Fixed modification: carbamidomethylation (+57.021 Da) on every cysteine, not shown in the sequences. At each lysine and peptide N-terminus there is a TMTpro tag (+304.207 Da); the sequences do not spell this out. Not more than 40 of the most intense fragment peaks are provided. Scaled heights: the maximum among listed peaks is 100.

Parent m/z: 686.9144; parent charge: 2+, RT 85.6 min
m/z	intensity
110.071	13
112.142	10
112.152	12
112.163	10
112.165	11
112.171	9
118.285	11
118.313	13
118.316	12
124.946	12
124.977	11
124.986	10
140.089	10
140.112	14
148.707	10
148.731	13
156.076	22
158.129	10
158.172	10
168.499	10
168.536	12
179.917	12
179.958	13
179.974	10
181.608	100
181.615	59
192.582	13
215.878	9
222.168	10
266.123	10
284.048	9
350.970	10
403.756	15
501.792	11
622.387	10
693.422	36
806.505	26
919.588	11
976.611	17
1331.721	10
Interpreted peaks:
mz,ion
110.071,imm. H
156.076,y1
266.123,y2-H2O
622.387,b3
693.422,b4
806.505,b5
919.588,b6
976.611,b7
Suggested sequence: GFLALLGLQH
Confidence: 99%
PTMs: only the fixed ones
Molecular formula: C59[13C]7H106N14[15N]2O15
Calculated mass: 1371.8199 Da
Error: -4.1 ppm
Share of listed intensity explained: 23%
Bonds covered: 6 of 9
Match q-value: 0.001
From protein: Ras-responsive element-binding protein 1 (RREB1, Q92766)
Protein positions: 362-371
Termini: one end was not made by the enzyme

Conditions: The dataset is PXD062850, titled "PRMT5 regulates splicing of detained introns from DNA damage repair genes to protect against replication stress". Sample source (organism): Homo sapiens. Recorded for this sample: material: Merkel cell carcinoma cells. Protease: trypsin. For these measurements the instrument was Orbitrap Eclipse and fragmentation was done by HCD.